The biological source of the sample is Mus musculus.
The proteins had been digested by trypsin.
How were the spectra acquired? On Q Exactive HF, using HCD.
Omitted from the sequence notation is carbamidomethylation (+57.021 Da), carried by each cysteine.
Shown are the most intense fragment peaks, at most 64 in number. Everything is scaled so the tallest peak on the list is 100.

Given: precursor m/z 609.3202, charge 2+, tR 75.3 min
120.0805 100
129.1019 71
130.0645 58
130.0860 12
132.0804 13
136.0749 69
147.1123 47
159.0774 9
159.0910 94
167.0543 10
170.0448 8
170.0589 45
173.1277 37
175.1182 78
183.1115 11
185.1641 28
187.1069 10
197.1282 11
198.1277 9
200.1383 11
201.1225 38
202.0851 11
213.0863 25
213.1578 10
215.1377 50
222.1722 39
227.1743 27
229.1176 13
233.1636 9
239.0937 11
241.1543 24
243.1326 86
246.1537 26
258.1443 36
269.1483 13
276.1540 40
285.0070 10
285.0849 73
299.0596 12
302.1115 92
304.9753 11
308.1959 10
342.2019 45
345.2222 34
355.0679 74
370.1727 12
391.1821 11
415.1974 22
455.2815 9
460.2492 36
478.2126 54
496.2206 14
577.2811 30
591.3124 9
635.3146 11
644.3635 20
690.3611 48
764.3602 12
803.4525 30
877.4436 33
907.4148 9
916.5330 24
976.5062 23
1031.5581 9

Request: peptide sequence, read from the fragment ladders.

A neutral mass of 1216.626 Da follows from the precursor at m/z 609.3202 with charge 2+.

The y ladder begins at 19.018 (water plus a proton) and is read from the C-terminus:
y1 147.1123: +128.0945 = K
y2 276.1540: +129.0417 = E
y3 391.1821: +115.0281 = D
y4 478.2126: +87.0305 = S
y5 577.2811: +99.0685 = V
y6 690.3611: +113.0800 = L/I
y7 803.4525: +113.0914 = L/I
y8 916.5330: +113.0805 = L/I
y9 1031.5581: +115.0251 = D
Subtract the last y ion from the whole peptide (MH+): 186.08 = W

b-ion ladder, read starting at the N-terminus, from a single proton (1.007):
b2 302.1115: +301.1042 = a gap, perhaps D + W
b3 415.1974: +113.0859 = L/I

So the match is WDILLVSDEK, and its mass works out to 1216.634 Da. The mass differences alone cannot distinguish L from I.

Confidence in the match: almost certain, 99%
Fragment ions: 147.1123 = y1 | 276.1540 = y2 | 391.1821 = y3 | 478.2126 = y4 | 577.2811 = y5 | 690.3611 = y6 | 803.4525 = y7 | 916.5330 = y8 | 1031.5581 = y9 | 302.1115 = b2 | 415.1974 = b3 | 129.1019 = y1-H2O | 130.0860 = y1-NH3 | 258.1443 = y2-H2O | 342.2019 = int. DIL | 455.2815 = int. DILL | 159.0910 = immonium W